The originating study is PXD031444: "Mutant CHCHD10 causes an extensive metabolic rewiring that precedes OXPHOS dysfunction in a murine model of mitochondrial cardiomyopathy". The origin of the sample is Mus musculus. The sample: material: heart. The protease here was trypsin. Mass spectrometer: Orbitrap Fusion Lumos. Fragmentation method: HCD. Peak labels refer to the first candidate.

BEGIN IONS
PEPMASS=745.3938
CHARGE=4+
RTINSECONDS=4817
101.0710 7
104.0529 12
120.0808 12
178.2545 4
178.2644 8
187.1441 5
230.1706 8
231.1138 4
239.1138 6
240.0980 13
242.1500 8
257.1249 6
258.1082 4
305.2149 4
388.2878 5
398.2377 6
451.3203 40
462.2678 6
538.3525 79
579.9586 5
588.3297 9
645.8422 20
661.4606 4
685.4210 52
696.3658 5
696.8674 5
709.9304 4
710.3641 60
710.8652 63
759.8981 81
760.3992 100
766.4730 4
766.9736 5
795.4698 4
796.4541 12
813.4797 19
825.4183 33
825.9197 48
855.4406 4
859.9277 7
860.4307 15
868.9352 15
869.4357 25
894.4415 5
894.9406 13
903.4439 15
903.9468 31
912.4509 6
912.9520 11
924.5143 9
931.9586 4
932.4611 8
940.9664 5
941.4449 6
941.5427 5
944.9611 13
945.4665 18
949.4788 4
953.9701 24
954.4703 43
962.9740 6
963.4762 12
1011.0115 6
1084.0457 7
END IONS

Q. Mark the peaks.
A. b11^2 M+1 at 760.40, b11^2 at 759.90, y2 at 538.35, b10^2 M+1 at 710.87, b10^2 at 710.36, y3 at 685.42, b12^2 M+1 at 825.92, b15-H2O^2 M+1 at 954.47, y1 at 451.32, b12^2 at 825.42, b14-H2O^2 M+1 at 903.95, b13^2 M+1 at 869.44, b15-H2O^2 at 953.97, b9^2 at 645.84, y4 at 813.48, b13^2 at 868.94, b14-H2O^2 at 903.44, b15^2 M+1 at 963.48, imm F at 120.08, y4-NH3 at 796.45, imm M at 104.05, b14^2 M+1 at 912.95, b8^2 at 588.33, y5-NH3 at 924.51, int. LQ at 242.15, imm Q at 101.07, b13-H2O^2 at 859.93, int. QQ at 257.12, y5-H2O^2 at 462.27, y4-H2O^2 at 398.24, b16-NH3^2 at 1011.01, b15^2 at 962.97, b14^2 at 912.45, y5 at 941.54, intact tag at 305.21, y4-H2O at 795.47

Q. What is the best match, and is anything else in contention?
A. [TMTpro]-QRFPLGGDDEVMSSTLQQFSK[TMTpro]
Assignment confidence: 99%

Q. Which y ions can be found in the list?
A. y1, y2, y3, y4 and y5.

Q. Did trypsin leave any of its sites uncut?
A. 1 left uncut: after R2.